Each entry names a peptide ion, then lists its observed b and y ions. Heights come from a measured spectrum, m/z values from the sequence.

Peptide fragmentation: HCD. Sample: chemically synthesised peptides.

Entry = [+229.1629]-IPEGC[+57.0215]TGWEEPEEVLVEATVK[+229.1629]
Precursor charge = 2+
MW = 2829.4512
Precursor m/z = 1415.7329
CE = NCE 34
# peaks
343.254	100 <b1>
376.276	54 <y1>
1244.609	51 <y20++>
1442.830	51 <y11>
1388.635	42 <b10>
647.429	34 <y4>
776.472	32 <y5>
576.392	28 <y3>
875.540	24 <y6>
988.624	21 <y7>
569.350	19 <b3>
475.344	18 <y2>
1259.593	18 <b9>
1571.873	15 <y12>
1087.692	9 <y8>
887.449	8 <b6>
1130.550	8 <b8>
786.402	7 <b5>
944.471	7 <b7>
626.371	5 <b4>
1700.916	5 <y13>
1614.731	4 <b12>
1743.773	4 <b13>
1886.995	4 <y14>
1131.562	3 <y18++>

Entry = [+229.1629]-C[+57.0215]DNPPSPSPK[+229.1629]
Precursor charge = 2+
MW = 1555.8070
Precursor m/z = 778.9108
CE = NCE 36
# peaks
938.551	100 <y7>
619.271	80 <b3>
505.228	72 <b2>
473.328	56 <y2>
657.413	54 <y4>
841.498	39 <y6>
716.323	25 <b4>
900.408	22 <b6>
469.779	21 <y7++>
1052.594	21 <y8>
744.445	16 <y5>
1084.493	16 <b8>
390.201	11 <b1>
376.276	5 <y1>
560.361	5 <y3>
1167.621	4 <y9>

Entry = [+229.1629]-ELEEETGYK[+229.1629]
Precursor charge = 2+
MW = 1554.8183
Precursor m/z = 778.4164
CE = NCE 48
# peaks
359.213	100 <b1>
601.339	35 <b3>
472.297	31 <b2>
376.276	23 <y1>
730.382	23 <b4>
596.361	14 <y3>
859.425	12 <b5>
539.339	9 <y2>
697.408	9 <y4>
960.472	5 <b6>
826.451	3 <y5>
1017.494	3 <b7>
955.493	2 <y6>
1197.620	2 <y8>

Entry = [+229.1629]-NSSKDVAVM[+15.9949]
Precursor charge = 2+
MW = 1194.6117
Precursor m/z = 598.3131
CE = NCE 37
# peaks
166.053	100 <y1>
761.399	85 <b5>
931.505	55 <b7>
860.468	39 <b6>
265.122	37 <y2>
646.372	11 <b4>
1030.573	9 <b8>
336.159	5 <y3>
381.203	3 <b5++>
466.256	3 <b7++>
430.737	2 <b6++>
435.227	2 <y4>

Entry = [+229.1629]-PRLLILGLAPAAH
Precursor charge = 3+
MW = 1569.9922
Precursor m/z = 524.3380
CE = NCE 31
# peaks
156.077	100 <y1>
588.905	83 <b9++>
672.950	45 <b11++>
708.469	32 <b12++>
553.387	31 <b8++>
227.114	19 <y2>
395.204	16 <y4>
496.845	13 <b7++>
1176.803	11 <b9>
468.334	10 <b6++>
411.792	7 <b5++>
636.346	6 <y7>
637.432	6 <b10++>
466.241	4 <y5>
1105.766	4 <b8>
355.250	3 <b4++>
822.576	3 <b5>
992.682	3 <b7>
298.151	2 <y3>
749.430	2 <y8>
198.106	1 <y4++>
242.166	1 <b2++>
935.660	1 <b6>

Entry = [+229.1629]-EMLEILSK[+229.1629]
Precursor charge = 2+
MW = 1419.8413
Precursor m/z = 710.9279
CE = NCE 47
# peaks
359.213	100 <b1>
732.380	74 <b4>
490.253	67 <b2>
603.337	39 <b3>
463.308	33 <y2>
376.276	26 <y1>
576.392	19 <y3>
845.464	14 <b5>
689.476	10 <y4>
818.518	5 <y5>
931.603	3 <y6>
958.548	3 <b6>
1062.643	2 <y7>
1045.580	1 <b7>

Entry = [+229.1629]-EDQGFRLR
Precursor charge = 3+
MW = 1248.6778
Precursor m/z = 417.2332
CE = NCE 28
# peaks
388.730	100 <y6++>
474.240	24 <b2>
175.119	10 <y1>
288.203	5 <y2>
359.213	4 <b1>
324.701	2 <y5++>
446.243	2 <y7++>
481.748	2 <b6++>
538.290	1 <b7++>
659.320	1 <b4>

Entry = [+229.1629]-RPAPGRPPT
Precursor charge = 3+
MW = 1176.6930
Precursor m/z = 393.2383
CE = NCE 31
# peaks
624.346	100 <y6>
314.171	42 <y3>
217.118	34 <y2>
527.294	33 <y5>
193.639	28 <b1++>
792.436	23 <y8>
348.195	19 <y7++>
277.684	17 <b3++>
312.677	17 <y6++>
354.721	14 <b5++>
695.383	11 <y7>
386.271	9 <b1>
432.772	9 <b6++>
708.435	5 <b5>

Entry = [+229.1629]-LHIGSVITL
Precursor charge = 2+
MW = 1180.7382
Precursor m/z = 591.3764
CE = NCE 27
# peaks
418.763	100 <b6++>
475.305	97 <b7++>
525.829	70 <b8++>
233.150	38 <y2>
949.603	32 <b7>
836.519	28 <b6>
369.229	25 <b5++>
346.234	8 <y3>
737.451	8 <b5>
593.397	7 <b3>
480.313	6 <b2>
132.102	2 <y1>

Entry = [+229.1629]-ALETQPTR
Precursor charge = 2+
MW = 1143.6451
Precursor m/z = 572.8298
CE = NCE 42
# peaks
175.119	100 <y1>
543.334	63 <b3>
301.207	52 <b1>
772.440	50 <b5>
602.326	44 <y5>
644.382	39 <b4>
414.291	36 <b2>
373.219	26 <y3>
844.452	25 <y7>
731.368	10 <y6>
501.278	8 <y4>

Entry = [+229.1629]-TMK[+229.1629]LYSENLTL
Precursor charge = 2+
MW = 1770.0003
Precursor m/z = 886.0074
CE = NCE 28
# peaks
769.936	100 <b9++>
820.460	93 <b10++>
713.394	62 <b8++>
656.373	19 <b7++>
548.335	10 <b5++>
233.150	5 <y2>
591.852	5 <b6++>
331.218	3 <b1>
819.516	3 <b3>
932.600	3 <b4>
1095.664	3 <b5>
462.258	2 <b2>
1425.781	2 <b8>
1182.696	1 <b6>
1311.738	1 <b7>
1440.797	1 <y10>
1538.865	1 <b9>